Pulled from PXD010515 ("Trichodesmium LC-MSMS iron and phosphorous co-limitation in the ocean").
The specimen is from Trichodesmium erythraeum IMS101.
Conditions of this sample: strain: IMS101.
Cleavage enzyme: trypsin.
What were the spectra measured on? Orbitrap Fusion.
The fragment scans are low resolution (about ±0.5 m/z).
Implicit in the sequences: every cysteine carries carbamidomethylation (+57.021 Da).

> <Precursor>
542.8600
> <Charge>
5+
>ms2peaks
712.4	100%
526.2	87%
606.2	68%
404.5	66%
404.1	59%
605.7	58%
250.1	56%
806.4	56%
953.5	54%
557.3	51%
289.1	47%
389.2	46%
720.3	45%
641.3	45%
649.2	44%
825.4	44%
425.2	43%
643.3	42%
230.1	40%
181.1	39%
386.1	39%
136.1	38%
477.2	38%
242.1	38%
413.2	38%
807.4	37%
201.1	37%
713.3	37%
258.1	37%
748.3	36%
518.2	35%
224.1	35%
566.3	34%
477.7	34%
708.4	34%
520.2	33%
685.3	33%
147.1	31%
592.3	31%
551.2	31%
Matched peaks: y1+ +K 147.1, y3+ +NK 389.2, y4+ +H 526.2, y5+ +D 641.3, y6+ +A 712.4, y7+ +I 825.4, y9+ +GA 953.5, b5+ 520.2, b6+ +E 649.2, b7+ +V 748.3, b12++ 643.3, a2+ 201.1
Putative peptide: MPSGFEVLAHTDNTPCGAIADHNKK [almost certain]
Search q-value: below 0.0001 | Source protein: GMP synthase [glutamine-hydrolyzing] (guaA, Q117L8) | Protein positions: 194-218 | Measured neutral mass: 2709.264 Da